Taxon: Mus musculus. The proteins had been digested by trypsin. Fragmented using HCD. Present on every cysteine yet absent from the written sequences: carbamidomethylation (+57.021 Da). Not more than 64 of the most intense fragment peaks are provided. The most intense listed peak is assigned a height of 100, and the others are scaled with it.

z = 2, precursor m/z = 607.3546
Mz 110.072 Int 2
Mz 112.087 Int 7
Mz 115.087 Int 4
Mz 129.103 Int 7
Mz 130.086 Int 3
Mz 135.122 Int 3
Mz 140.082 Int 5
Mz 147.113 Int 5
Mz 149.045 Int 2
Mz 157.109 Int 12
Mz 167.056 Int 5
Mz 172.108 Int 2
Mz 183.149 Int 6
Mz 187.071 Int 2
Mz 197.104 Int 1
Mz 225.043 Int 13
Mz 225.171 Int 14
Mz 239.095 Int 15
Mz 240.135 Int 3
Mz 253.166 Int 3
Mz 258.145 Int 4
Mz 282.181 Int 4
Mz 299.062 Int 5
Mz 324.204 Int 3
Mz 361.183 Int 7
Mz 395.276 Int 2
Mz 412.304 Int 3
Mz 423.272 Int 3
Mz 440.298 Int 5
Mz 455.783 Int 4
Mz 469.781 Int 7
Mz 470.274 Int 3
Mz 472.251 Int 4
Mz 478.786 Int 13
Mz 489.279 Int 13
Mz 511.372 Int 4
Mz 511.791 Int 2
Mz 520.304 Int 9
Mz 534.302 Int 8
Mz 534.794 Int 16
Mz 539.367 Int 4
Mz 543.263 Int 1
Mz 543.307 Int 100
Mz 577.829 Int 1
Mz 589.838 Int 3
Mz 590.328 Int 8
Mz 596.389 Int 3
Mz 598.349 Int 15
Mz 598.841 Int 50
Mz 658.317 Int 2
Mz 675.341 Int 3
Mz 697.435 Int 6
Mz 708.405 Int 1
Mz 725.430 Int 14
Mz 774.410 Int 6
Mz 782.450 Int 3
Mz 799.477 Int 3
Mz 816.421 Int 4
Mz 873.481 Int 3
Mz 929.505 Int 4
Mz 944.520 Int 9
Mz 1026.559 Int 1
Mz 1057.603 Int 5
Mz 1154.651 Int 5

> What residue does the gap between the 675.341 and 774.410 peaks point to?
The difference is 99.069, which corresponds to valine (V), residue mass 99.068.

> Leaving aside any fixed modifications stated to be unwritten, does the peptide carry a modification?
Negative.

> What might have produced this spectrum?
RIAVVGEGREK
Probability correct: 99%
Competing matches: none

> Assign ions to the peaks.
112.087,imm. R-NH3
129.103,y1-H2O
130.086,y1-NH3
147.113,y1
253.166,b2-NH3
258.145,y2-H2O
324.204,b3-NH3
412.304,a4
423.272,b4-NH3
440.298,b4
469.781,b9 2+
472.251,y4-NH3
489.279,y4
511.372,a5
520.304,y10-H2O 2+
534.302,b10 2+
539.367,b5
596.389,b6
598.349,precursor-H2O 2+
598.841,precursor-NH3 2+
658.317,y6-NH3
675.341,y6
697.435,a7
708.405,b7-NH3
725.430,b7
774.410,y7
782.450,b8
873.481,y8
944.520,y9
1057.603,y10

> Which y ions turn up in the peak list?
y1, y4, y6, y7, y8, y9 and y10.

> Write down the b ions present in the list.
b4, b5, b6, b7, b8, b9 and b10.

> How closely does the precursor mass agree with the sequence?
The calculated m/z comes out at 607.3542, for an error of +0.6 ppm.